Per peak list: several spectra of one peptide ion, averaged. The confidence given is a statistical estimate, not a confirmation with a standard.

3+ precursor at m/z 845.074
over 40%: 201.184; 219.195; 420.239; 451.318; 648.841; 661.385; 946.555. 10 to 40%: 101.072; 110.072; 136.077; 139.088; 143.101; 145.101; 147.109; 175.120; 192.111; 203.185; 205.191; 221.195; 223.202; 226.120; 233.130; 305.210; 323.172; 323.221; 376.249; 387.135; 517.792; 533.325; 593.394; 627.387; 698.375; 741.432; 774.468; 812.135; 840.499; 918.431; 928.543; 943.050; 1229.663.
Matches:
1. (+304.21)-M(+15.99)MFSTPC(+57.02)EPYEVNPILER, moderate
2. (+304.21)-MM(+15.99)FSTPC(+57.02)EPYEVNPILER, very low
The site of the modification is ambiguous.
Protein: Citrate synthase (gltA, P0ABH7)
Location: 201-218
Labelled peaks (first sequence):
136.08 immonium Y
175.12 y1
305.21 whole tag
627.39 y5
741.43 y6
840.50 y7
1229.66 y10

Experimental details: The analysed material came from Escherichia coli. Fragmentation | HCD.